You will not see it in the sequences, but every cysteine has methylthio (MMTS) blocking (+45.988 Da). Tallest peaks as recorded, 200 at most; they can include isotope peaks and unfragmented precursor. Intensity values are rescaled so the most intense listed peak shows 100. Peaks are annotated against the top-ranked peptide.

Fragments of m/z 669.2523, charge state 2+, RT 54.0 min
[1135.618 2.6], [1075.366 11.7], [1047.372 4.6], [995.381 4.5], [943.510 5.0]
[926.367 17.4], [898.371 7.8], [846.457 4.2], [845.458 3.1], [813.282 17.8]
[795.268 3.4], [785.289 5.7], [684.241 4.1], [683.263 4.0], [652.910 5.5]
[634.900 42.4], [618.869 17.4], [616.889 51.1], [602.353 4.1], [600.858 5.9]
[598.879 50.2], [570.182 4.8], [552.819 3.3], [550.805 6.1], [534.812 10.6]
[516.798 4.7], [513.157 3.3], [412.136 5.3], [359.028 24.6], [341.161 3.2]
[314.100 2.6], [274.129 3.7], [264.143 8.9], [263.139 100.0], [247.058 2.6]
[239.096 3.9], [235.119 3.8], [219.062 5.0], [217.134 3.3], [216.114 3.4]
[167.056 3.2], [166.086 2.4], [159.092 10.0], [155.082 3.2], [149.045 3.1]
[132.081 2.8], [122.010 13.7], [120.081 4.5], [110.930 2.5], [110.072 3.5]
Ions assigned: 166.086 = y1 | 263.139 = y2 | 412.136 = y3 | 684.241 = b6 | 813.282 = b7 | 926.367 = b8 | 1075.366 = b9 | 795.268 = b7-H2O | 216.114 = a2 | 785.289 = a7 | 898.371 = a8 | 1047.372 = a9 | 341.161 = internal WGP | 513.157 = internal PHCE | 110.072 = H immonium | 120.081 = F immonium | 159.092 = W immonium | 264.143 = y2 iso1
ID: GWGPHCEICPF
How sure: 0.99
Mods: only the fixed ones; Cleavages seen: 5 of 10; From protein: Fibrillin-1 (Fbn1, Q61554); Residues: 2372-2382; Residues the ladder does not order: G1-C6

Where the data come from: The sample derives from Mus musculus. The digestion used trypsin. For these measurements the instrument was Q Exactive HF-X.